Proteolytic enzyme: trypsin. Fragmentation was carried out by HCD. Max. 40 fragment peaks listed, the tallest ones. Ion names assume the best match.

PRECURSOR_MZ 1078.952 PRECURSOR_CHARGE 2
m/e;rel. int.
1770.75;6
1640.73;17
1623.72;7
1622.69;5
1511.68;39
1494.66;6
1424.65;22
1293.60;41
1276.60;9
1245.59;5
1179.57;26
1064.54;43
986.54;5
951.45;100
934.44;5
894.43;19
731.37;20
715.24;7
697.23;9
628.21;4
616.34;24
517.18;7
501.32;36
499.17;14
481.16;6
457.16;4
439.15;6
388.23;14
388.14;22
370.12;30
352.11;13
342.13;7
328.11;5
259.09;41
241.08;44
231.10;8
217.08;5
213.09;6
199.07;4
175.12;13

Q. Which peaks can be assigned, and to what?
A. [(175.12, "y1"), (388.23, "y4"), (501.32, "y5"), (616.34, "y6"), (731.37, "y7"), (894.43, "y8"), (951.45, "y9"), (1064.54, "y10"), (1179.57, "y11"), (1293.60, "y12"), (1424.65, "y13"), (1511.68, "y14"), (1640.73, "y15"), (259.09, "b2"), (388.14, "b3"), (517.18, "b4"), (1494.66, "y14-17"), (241.08, "b2-18"), (370.12, "b3-18"), (499.17, "b4-18"), (628.21, "b5-18"), (715.24, "b6-18"), (231.10, "a2"), (199.07, "internal ES-18"), (217.08, "internal ES")]

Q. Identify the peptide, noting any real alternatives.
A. EEEEESMNDIGYDDLGGVR
Certainty: near certain
Other candidates: none in contention

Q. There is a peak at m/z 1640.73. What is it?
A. m/z 1640.73: y15, the last 15 residues (ESMNDIGYDDLGGVR), charge 1+.

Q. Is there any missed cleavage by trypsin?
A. It has none.